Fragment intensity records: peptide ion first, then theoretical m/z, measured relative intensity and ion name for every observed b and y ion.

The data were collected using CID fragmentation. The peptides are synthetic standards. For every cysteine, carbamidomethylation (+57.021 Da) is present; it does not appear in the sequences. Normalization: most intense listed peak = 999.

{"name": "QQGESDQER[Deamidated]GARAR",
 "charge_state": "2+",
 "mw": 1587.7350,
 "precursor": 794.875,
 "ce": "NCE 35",
 "mzs": [246.156,472.755,573.784,645.247,730.845,773.306,902.349,944.502],
 "intensities": [30,110,30,40,20,999,20,30],
 "assignment": ["y2","y8^2","y10^2","b6","y13^2","b7","b8","y8"]}

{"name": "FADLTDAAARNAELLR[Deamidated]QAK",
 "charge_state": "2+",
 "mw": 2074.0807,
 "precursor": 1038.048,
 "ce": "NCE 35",
 "mzs": [334.140,346.208,447.224,503.294,516.759,548.271,573.781,600.346,609.299,616.378,663.298,671.383,673.820,706.902,729.462,730.362,734.336,764.416,786.904,805.373,814.939,858.504,865.447,871.481,876.410,928.995,929.541,964.513,1032.511,1146.554,1199.686,1217.591,1270.723,1341.760,1346.634,1412.797,1459.718,1527.824,1572.802,1628.871,1729.887,1741.956,1856.982,1857.945,1928.982],
 "intensities": [30,999,40,130,10,50,150,50,10,130,220,20,150,190,240,150,100,70,150,140,90,100,70,779,100,80,420,150,30,140,120,200,60,70,749,220,539,20,829,20,160,10,10,60,20],
 "assignment": ["b3","y3","b4","y4","b10^2","b5","b11^2","y10^2","b12^2","y5","b6","y12^2","b13^2","y13^2","y6","b14^2","b7","y14^2","b15^2","b8","y15^2","y7","b16^2","y16^2","b9","y17^2","y8","y18^2","b10","b11","y10","b12","y11","y12","b13","y13","b14","y14","b15","y15","b16","y16","y17","b17","b18"]}

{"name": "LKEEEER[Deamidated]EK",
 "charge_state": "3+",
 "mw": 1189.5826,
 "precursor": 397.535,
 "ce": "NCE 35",
 "mzs": [147.113,186.118,217.124,242.186,250.639,276.155,281.645,315.161,346.167,371.229,379.682,433.241,458.225,475.209,500.271,522.746,539.257,562.283,629.314],
 "intensities": [30,20,10,40,10,40,999,90,20,80,230,80,40,30,30,20,260,80,30],
 "assignment": ["y1","b3^2","y3^2","b2","b4^2","y2","y4^2","b5^2","y5^2","b3","b6^2","y3","b7^2","y7^2","b4","b8^2","y8^2","y4","b5"]}

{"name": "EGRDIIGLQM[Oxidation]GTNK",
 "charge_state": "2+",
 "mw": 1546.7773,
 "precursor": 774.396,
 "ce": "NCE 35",
 "mzs": [261.156,343.172,362.203,371.198,419.225,427.740,458.199,489.258,491.769,565.287,566.260,571.283,603.313,644.322,681.364,684.367,694.319,701.343,709.875,741.389,807.403,854.473,864.424,977.508,982.532,1090.593,1129.567,1186.589,1205.620,1287.636,1401.679],
 "intensities": [40,80,20,20,130,10,330,10,10,20,170,280,20,30,40,999,200,170,809,230,50,579,749,230,460,240,170,50,150,130,80],
 "assignment": ["y2","b3","y3","b7^2","y4","b8^2","b4","y9^2","b9^2","b10^2","y5","b5","y11^2","b12^2","y12^2","b6","y6","b13^2","y13^2","b7","y7","b8","y8","y9","b9","y10","b10","b11","y11","b12","b13"]}

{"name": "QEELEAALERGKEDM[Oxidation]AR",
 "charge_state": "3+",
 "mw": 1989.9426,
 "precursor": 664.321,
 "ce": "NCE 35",
 "mzs": [393.191,489.743,508.218,554.264,610.806,613.804,637.261,646.325,681.843,746.365,771.352,799.886,802.907,822.377,867.428,931.949],
 "intensities": [40,50,20,50,120,10,999,160,180,130,10,10,110,10,200,20],
 "assignment": ["y3","y8^2","y4","y9^2","y10^2","b11^2","y5","y11^2","y12^2","y13^2","b7","b14^2","y14^2","y7","y15^2","y16^2"]}